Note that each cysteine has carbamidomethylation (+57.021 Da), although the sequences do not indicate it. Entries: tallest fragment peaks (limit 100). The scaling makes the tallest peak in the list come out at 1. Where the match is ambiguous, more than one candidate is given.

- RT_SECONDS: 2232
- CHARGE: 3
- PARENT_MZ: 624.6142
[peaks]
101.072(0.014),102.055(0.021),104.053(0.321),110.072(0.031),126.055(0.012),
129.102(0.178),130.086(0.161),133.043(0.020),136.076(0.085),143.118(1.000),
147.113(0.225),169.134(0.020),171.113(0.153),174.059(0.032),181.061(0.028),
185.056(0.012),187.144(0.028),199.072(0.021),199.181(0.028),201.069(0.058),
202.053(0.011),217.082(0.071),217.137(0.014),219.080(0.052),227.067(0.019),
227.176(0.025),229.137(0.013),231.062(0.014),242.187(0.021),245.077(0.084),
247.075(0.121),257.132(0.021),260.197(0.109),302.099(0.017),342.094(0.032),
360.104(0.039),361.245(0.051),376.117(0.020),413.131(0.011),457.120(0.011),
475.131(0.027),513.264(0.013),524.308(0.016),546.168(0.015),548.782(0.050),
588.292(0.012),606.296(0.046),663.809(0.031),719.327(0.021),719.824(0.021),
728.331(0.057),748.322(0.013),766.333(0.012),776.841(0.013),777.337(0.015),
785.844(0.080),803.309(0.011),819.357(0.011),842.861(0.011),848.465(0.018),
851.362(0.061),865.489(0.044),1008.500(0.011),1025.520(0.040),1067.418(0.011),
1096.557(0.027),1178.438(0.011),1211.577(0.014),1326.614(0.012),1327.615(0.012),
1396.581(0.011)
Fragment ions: y_1+ (147.113), y_2+ (260.197), y_3+ (361.245), y_4+ (524.308), y_7+ (865.489), y_8+ (1025.520), y_8++ (513.264), y_9+ (1096.557), y_9++ (548.782), y_10+ (1211.577), y_10++ (606.296), y_11+ (1326.614), y_11++ (663.809), y_12++ (728.331), y_13++ (785.844), y_14++ (851.362), b_2+ (171.113), y_1-H2O+ (129.102), y_1-NH3+ (130.086), y_2-H2O+ (242.187), y_7-NH3+ (848.465), y_8-NH3+ (1008.500), y_12-H2O++ (719.327), y_12-NH3++ (719.824), y_13-H2O++ (776.841), y_13-NH3++ (777.337), a_2+ (143.118), int. DE-CO (217.082), int. MD-CO (219.080), int. DE-H2O (227.067), int. DD (231.062), int. DE (245.077), int. MD (247.075), int. DDA (302.099), int. DED-H2O (342.094), int. DED (360.104), int. MDE (376.117), int. DEDD (475.131), Imm-Q (101.072), Imm-E (102.055), Imm-M (104.053), Imm-C(cam) (133.043), Imm-Y (136.076), y_11+ iso1 (1327.615)
Proposed peptide: GIMDEDDACGRQYTLK
Probability correct: 99%
Formula: C76H122N22O29S2
Calculated mass: 1870.8189 Da
Error: +1.0 ppm
Cleavages seen: 12 of 15
Source protein: Junction plakoglobin (Jup, Q02257)
Protein positions: 41-56

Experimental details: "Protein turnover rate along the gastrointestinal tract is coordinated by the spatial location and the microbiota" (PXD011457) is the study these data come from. The sample was obtained from Mus musculus. Digestion enzyme: trypsin. Fragmentation was done with HCD.